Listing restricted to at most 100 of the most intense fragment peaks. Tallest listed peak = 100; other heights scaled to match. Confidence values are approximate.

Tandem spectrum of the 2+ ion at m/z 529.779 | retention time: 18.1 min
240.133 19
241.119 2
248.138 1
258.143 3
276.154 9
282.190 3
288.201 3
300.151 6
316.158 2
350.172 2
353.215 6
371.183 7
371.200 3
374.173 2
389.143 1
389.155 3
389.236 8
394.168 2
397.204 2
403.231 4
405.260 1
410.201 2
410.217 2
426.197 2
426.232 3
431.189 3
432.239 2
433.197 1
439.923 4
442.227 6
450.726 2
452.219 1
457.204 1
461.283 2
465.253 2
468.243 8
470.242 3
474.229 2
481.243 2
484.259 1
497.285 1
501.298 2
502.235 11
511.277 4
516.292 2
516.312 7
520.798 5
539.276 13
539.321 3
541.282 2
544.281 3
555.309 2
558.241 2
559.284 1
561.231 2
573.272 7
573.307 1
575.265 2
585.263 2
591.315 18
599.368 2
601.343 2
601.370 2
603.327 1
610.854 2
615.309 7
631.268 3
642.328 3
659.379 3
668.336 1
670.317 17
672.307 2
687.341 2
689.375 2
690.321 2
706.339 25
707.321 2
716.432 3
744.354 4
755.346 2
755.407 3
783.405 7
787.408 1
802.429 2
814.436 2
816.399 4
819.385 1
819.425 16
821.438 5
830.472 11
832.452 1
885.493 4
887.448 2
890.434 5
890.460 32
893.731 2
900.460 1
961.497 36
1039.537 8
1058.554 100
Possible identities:
1) PAALDAMIEK (0.99)
Theoretical neutral mass: 1057.5478 Da
Matched intensity: 60%
Cleavages seen: 8 of 9
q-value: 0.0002
Protein's organism: Akkermansia muciniphila
Observed mass: 1057.543 Da
Specificity: one end was not made by the enzyme
Residues whose order the peaks leave open: E9-K10
Peak annotations:
240.133: b3
258.143: y2-18
276.154: y2
300.151: internal ALD
353.215: b4
374.173: internal MIE
389.236: y3
410.217: y7^2+
468.243: b5
539.276: b6
573.307: y5-18
591.315: y5
642.328: a7
670.317: b7
706.339: y6
755.407: a8
783.405: b8
819.425: y7
890.460: y8
961.497: y9
1058.554: p

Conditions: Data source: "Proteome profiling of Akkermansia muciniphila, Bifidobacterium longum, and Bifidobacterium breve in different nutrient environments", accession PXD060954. Biological source: Akkermansia muciniphila ATCC BAA-835. Conditions of this sample: strain: ATCC BAA-835; treatment: monoculture; medium: BHI base medium; material: cell pellet; time: 24 h. Cleaved with trypsin. Data were collected on timsTOF Pro.